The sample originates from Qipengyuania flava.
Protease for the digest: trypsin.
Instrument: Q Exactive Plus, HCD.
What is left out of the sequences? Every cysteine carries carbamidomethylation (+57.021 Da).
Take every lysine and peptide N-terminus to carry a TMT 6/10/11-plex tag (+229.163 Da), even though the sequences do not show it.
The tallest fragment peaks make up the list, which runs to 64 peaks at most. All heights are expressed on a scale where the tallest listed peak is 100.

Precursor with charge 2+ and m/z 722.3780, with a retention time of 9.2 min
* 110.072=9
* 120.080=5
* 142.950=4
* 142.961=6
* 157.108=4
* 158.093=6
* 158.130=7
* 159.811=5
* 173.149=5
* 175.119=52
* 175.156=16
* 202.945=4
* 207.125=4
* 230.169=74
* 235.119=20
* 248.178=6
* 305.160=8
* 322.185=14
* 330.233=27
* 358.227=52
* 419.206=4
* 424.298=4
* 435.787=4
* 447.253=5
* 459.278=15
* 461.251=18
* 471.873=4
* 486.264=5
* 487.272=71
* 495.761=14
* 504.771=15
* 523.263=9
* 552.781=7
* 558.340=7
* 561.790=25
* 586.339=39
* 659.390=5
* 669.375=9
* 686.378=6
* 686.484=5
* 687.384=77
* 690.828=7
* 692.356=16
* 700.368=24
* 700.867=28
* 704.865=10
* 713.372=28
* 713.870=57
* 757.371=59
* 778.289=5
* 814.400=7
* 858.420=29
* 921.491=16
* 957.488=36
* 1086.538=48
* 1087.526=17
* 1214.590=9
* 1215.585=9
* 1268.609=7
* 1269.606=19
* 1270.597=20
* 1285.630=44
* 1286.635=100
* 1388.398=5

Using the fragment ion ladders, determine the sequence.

The precursor's neutral mass is 1442.741 Da, given m/z 722.3780 and charge 2+.

From a start of water plus a proton (19.018), the y ions read from the C-terminal end:
y1 175.119: +156.101 = R
y2 322.185: +147.066 = F
y4 523.263: +201.078 = maybe N + S; order not shown
y6 757.371: +234.108 = maybe A + Y, or F + S, or H + P; order not shown
y7 858.420: +101.049 = T
y8 957.488: +99.068 = V
y9 1086.538: +129.050 = E
Remainder from the last y ion to MH+: 357.21 = Q with the terminal +229.16

For the b series, read from the N-terminus and start from a proton (1.007):
b1 358.227: +357.220 = Q with the terminal +229.16
b2 487.272: +129.045 = E
b3 586.339: +99.067 = V
b4 687.384: +101.045 = T
b6 921.491: +234.107 = maybe A + Y, or F + S, or H + P; order not shown

Combined: QEVT(234.107 Da)(201.078 Da)FR. These steps give only the mass of each gap.

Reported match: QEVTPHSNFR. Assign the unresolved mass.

The gap of 234.107 is PH, calculated 234.112.
The gap of 201.078 is SN, calculated 201.075.
The whole peptide comes to 1442.747 Da, against 1442.741 measured.

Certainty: 0.99
Peaks accounted for:
110.072 imm. H
120.080 imm. F
157.108 y1-H2O
158.093 y1-NH3
175.119 y1
207.125 int PH-CO
230.169 intact tag
235.119 int PH
305.160 y2-NH3
322.185 y2
330.233 a1
358.227 b1
419.206 y3-NH3
459.278 a2
461.251 b6 2+
487.272 b2
495.761 b7-H2O 2+
504.771 b7 2+
523.263 y4
552.781 b8-H2O 2+
558.340 a3
561.790 b8 2+
586.339 b3
659.390 a4
669.375 b4-H2O
687.384 b4
713.372 prec-H2O 2+
713.870 prec-NH3 2+
757.371 y6
858.420 y7
921.491 b6
957.488 y8
1086.538 y9